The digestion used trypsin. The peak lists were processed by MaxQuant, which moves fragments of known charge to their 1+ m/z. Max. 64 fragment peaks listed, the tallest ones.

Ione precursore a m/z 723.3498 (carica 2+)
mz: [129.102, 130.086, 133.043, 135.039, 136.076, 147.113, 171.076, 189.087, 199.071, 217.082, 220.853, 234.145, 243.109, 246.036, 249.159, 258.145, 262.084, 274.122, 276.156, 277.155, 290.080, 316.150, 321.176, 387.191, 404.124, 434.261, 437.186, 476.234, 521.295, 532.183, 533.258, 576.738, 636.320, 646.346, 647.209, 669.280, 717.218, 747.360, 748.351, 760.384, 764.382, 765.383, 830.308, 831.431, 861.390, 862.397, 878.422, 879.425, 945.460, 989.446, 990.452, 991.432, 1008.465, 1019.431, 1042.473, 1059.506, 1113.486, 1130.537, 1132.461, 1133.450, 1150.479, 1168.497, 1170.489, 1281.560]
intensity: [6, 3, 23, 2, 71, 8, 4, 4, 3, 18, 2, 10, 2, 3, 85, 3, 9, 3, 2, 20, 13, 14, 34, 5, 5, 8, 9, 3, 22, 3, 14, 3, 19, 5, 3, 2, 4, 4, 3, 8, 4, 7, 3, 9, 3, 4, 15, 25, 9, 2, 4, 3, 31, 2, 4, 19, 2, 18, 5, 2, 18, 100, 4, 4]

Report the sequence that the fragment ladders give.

The 2+ precursor at m/z 723.3498 corresponds to a neutral mass of 1444.685 Da.

y ions, from the C-terminus, starting at water plus a proton (19.018):
y1 147.113: +128.095 = K
y2 276.156: +129.043 = E
y4 476.234: +200.078 = a mass that would fit A + E
y5 533.258: +57.024 = G
y6 646.346: +113.088 = L/I
y7 760.384: +114.038 = N
y8 831.431: +71.047 = A
y9 945.460: +114.029 = N
y10 1059.506: +114.046 = N
y11 1130.537: +71.031 = A
Mass difference, last y ion to MH+: 315.16 = residues not identified by this step

b ladder as read from the N-terminus, with a proton (1.007) as the base:
b2 217.082: +216.075 = a mass that would fit D + T, or E + S
b3 316.150: +99.068 = V
b4 387.191: +71.041 = A

Together the steps give [gap 216.075]VANNANLG[gap 200.078]EK, with each open stretch written as its mass. Leu and Ile weigh the same, so both are written L.

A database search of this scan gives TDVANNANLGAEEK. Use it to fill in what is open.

TD weighs 216.075, for the gap of 216.075.
AE weighs 200.080, for the gap of 200.078.
Total: 1444.679 Da calculated, 1444.685 Da from the precursor.

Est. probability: 99%
Peak assignments:
129.10	y1-H2O+
130.09	y1-NH3+
147.11	y1+
189.09	a2+
199.07	b2-H2O+
217.08	b2+
258.15	y2-H2O+
276.16	y2+
316.15	b3+
387.19	b4+
476.23	y4+
533.26	y5+
646.35	y6+
669.28	b7-NH3+
760.38	y7+
831.43	y8+
945.46	y9+
1042.47	y10-NH3+
1059.51	y10+
1130.54	y11+
1281.56	b13-H2O+